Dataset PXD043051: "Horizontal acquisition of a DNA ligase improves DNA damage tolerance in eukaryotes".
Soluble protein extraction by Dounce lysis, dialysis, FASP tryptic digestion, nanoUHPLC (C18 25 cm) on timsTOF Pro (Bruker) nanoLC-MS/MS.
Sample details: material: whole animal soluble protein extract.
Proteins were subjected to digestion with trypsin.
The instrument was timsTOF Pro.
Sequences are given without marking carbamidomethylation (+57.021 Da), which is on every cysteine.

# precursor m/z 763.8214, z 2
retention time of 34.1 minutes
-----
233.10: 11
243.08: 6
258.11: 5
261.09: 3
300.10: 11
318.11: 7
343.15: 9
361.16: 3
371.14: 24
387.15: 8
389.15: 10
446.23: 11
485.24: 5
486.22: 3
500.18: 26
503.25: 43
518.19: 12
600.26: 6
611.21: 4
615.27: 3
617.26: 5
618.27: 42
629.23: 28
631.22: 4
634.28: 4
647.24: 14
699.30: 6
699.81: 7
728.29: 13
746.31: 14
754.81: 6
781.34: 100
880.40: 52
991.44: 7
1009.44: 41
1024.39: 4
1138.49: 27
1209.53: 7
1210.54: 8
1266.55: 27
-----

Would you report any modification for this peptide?
The answer is no.

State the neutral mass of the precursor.
In daltons, 1525.628, from (m/z − 1.00728) × 2.

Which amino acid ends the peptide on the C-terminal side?
Lysine, K.

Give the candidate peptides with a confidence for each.
EMGAEEVYDGPSDK - 0.99

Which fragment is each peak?
781.34 is y_7 | 880.40 is y_8 | 503.25 is y_5 | 618.27 is y_6 | 1009.44 is y_9 | 629.23 is b_6-H2O | 1138.49 is y_10 | 1266.55 is y_12 | 500.18 is b_5-H2O | 371.14 is b_4-H2O | 647.24 is b_6 | 746.31 is b_7 | 728.29 is b_7-H2O | 518.19 is b_5 | 300.10 is b_3-H2O | 233.10 is a_2 | 446.23 is y_4 | 389.15 is b_4 | 387.15 is int. GAEE | 1210.54 is y_11 13C | 1209.53 is y_11 | 318.11 is b_3 | 699.81 is y_13++ 13C | 991.44 is y_9-H2O | 243.08 is b_2-H2O | 600.26 is y_6-H2O | 754.81 is parent-H2O++ | 699.30 is y_13++ | 485.24 is y_5-H2O | 258.11 is int. GAE | 1024.39 is b_9 | 486.22 is y_5-NH3 | 361.16 is a_4 | 261.09 is b_2

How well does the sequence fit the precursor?
Error +2.6 ppm vs. calculated m/z 763.8194.

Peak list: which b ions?
b2, b3, b4, b5, b6, b7 and b9.